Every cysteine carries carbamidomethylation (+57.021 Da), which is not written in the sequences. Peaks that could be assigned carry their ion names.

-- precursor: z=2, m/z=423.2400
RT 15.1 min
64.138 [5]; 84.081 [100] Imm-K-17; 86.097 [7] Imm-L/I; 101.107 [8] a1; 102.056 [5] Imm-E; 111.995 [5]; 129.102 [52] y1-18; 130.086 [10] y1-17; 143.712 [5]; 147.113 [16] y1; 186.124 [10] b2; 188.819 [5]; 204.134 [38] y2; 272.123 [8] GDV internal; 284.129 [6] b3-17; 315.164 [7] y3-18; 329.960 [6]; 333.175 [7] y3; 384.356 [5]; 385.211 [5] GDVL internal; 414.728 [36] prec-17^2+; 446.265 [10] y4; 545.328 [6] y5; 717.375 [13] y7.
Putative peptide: KGDVLEGK
Probability correct: 99%
Elemental formula: C36H64N10O13
Theoretical neutral mass: 844.4654 Da
Matched intensity: 92%
Source protein: 30S ribosomal protein S1 (rpsA, A0ABN3ZBF6)
Neutral mass: 844.465 Da
Residues the ladder does not order: none

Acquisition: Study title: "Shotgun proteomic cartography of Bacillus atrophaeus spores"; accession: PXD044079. The sample was obtained from Bacillus atrophaeus ATCC 9372. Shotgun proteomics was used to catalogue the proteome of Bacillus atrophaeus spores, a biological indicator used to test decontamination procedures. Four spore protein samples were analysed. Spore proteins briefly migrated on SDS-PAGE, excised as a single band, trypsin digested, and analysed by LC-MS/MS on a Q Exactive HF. Experimental condition: strain: ATCC 9372; material: spores; extract: SDS-PAGE single band, trypsin digest. The protein sample was treated with trypsin for digestion. What were the spectra measured on? Q Exactive HF.